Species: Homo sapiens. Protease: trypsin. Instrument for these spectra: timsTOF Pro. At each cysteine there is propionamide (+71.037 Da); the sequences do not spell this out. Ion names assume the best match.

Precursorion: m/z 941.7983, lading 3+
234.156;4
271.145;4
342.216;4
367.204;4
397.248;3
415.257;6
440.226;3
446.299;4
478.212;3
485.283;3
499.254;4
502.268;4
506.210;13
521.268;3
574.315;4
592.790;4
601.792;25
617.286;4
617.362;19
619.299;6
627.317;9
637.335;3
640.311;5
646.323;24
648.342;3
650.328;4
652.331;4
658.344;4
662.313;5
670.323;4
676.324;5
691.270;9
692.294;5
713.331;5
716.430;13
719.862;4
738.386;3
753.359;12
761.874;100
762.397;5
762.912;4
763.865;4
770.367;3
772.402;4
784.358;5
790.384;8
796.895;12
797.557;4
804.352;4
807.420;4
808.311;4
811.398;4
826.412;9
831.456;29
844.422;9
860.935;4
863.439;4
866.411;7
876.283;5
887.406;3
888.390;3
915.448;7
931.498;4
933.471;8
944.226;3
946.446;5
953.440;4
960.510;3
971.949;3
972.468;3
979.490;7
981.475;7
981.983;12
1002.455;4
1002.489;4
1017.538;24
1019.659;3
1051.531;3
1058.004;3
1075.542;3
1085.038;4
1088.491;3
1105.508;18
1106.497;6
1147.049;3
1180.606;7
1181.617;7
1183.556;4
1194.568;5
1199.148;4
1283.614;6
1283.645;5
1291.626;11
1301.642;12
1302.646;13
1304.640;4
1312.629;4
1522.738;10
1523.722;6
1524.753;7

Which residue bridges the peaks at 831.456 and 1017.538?
The spacing of 186.082 matches tryptophan (W), whose residue mass is 186.079.

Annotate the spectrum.
446.30  y(4)+
617.36  y(6)+ +GN
716.43  y(7)+ +V
831.46  y(8)+ +D
1017.54  y(9)+ +W
1180.61  y(10)+ +Y
1522.74  y(13)+ +PNM
761.87  y(13)++
811.40  y(14)++ +V
981.48  y(18)++
415.26  b(4)+
676.32  b(6)+ +SC
933.47  b(9)+ +SVA
1105.51  b(11)+ +GD
1301.64  b(13)+ +PV
753.36  y(13)-NH3++
397.25  b(4)-H2O+
844.42  b(8)-H2O+
915.45  b(9)-H2O+
1283.65  b(13)-H2O+
648.34  a(6)+
506.21  internal PNMY
981.98  y(18)++ 13C
1181.62  y(10)+ 13C
1302.65  b(13)+ 13C

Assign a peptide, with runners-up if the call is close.
1. SITLSCSVAGDPVPNMYWDVGNLVSK 99%

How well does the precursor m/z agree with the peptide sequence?
The calculated m/z equals 941.7946; accordingly, the error equals +4.0 ppm.

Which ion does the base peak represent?
The peak at m/z 761.874 is y(13)++: the last 13 residues (PNMYWDVGNLVSK), charge 2+.

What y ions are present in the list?
y4, y6, y7, y8, y9, y10, y13, y14 and y18.